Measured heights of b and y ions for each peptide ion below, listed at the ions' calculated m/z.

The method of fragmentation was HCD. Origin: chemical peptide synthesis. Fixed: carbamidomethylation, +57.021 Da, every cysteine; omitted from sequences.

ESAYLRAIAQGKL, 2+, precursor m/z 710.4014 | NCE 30
217.082	8	b_2
260.197	32	y_2
288.119	16	b_3
317.218	45	y_3
445.277	13	y_4
516.314	24	y_5
644.854	19	b_12(2+)
645.880	17	y_12(2+)
720.367	11	b_6
904.489	56	b_8
975.526	55	b_9
1103.584	100	b_10
1160.606	57	b_11

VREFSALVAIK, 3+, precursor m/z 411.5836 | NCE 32
147.113	60	y_1
193.113	1	b_3(2+)
215.655	5	y_4(2+)
256.177	9	b_2
260.197	44	y_2
272.197	4	y_5(2+)
310.164	5	b_5(2+)
331.234	74	y_3
345.682	1	b_6(2+)
385.219	21	b_3
430.302	85	y_4
487.277	1	b_9(2+)
532.288	23	b_4
543.386	38	y_5
614.424	16	y_6
619.320	45	b_5
690.357	100	b_6
701.456	4	y_7
803.441	29	b_7
902.509	1	b_8

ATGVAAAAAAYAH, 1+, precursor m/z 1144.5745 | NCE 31
156.077	78	y_1
227.114	51	y_2
329.182	15	b_4
390.177	53	y_3
400.219	23	b_5
461.214	76	y_4
471.256	60	b_6
532.251	70	y_5
542.293	69	b_7
603.289	62	y_6
613.330	91	b_8
674.326	37	y_7
684.367	100	b_9
745.363	25	y_8
755.405	81	b_10
816.400	15	y_9
918.468	32	b_11
972.490	7	y_11
989.505	20	b_12

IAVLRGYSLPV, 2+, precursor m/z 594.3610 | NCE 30
185.128	4	b_2
215.139	100	y_2
284.197	1	b_3
328.223	1	y_3
430.753	1	b_8(2+)
553.382	2	b_5
773.467	2	b_7
860.499	11	b_8
904.525	3	y_8
973.583	62	b_9
1003.594	4	y_9
1074.631	2	y_10

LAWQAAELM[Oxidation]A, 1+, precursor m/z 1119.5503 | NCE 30
185.128	13	b_2
237.090	68	y_2
350.174	54	y_3
371.208	37	b_3
499.266	49	b_4
550.254	16	y_5
570.303	90	b_5
621.291	20	y_6
641.341	63	b_6
770.383	100	b_7
883.467	33	b_8

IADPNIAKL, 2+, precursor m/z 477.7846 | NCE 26
132.102	4	y_1
185.128	51	b_2
260.197	9	y_2
300.155	33	b_3
328.211	11	y_6(2+)
331.234	10	y_3
385.724	13	y_7(2+)
421.243	1	y_8(2+)
444.318	3	y_4
511.251	14	b_5
558.361	4	y_5
624.335	5	b_6
655.414	100	y_6
695.372	8	b_7
770.441	93	y_7
823.467	3	b_8
841.478	76	y_8

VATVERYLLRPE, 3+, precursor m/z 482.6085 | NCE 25
171.113	36	b_2
245.113	2	y_2
272.160	3	b_3
401.214	1	y_3
473.777	3	y_7(2+)
514.298	3	y_4
538.298	12	y_8(2+)
587.833	14	y_9(2+)
638.356	100	y_10(2+)
673.875	52	y_11(2+)

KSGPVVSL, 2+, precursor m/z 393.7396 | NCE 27
132.102	47	y_1
216.134	3	b_2
219.134	100	y_2
273.156	2	b_3
284.676	1	b_6(2+)
318.202	3	y_3
328.192	3	b_7(2+)
370.208	3	b_4
469.277	50	b_5
568.345	66	b_6
655.377	24	b_7